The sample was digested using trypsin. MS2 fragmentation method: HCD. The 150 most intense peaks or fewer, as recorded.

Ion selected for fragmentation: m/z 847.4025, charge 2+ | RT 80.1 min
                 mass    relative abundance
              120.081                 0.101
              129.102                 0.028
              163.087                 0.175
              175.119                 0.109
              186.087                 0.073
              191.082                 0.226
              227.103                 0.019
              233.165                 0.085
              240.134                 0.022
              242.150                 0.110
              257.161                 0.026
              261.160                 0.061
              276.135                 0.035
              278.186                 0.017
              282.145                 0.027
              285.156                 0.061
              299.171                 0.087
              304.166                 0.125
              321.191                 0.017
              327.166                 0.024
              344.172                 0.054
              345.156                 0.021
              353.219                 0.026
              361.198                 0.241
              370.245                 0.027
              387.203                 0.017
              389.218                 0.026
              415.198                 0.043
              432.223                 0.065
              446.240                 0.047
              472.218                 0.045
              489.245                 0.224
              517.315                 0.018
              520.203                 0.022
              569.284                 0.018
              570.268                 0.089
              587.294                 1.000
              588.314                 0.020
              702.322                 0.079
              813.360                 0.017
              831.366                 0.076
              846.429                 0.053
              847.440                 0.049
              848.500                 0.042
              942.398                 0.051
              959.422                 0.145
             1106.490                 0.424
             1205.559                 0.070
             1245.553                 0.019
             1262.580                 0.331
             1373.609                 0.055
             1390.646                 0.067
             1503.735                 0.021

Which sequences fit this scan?
[Carbamyl]-FLQGVFQEDPEWR [99%]

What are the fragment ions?
175.119 y1, 361.198 y2, 587.294 y4, 702.322 y5, 831.366 y6, 959.422 y7, 1106.490 y8, 1205.559 y9, 1262.580 y10, 1390.646 y11, 1503.735 y12, 191.082 b1, 304.166 b2, 432.223 b3, 489.245 b4, 588.314 b5, 344.172 y2-17, 569.284 y4-18, 570.268 y4-17, 813.360 y6-18, 942.398 y7-17, 1245.553 y10-17, 1373.609 y11-17, 415.198 b3-17, 472.218 b4-17, 163.087 a1, 186.087 internal QG, 227.103 internal PE, 242.150 internal LQ, 276.135 internal FQ, 285.156 internal QGV, 299.171 internal LQG, 520.203 internal FQED, 120.081 immonium F

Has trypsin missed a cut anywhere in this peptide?
No missed cleavages.

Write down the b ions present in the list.
b1, b2, b3, b4 and b5.

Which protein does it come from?
Endoplasmic reticulum aminopeptidase 2 (ERAP2, Q6P179), residues 566 to 578.

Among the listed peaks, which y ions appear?
y1, y2, y4, y5, y6, y7, y8, y9, y10, y11 and y12.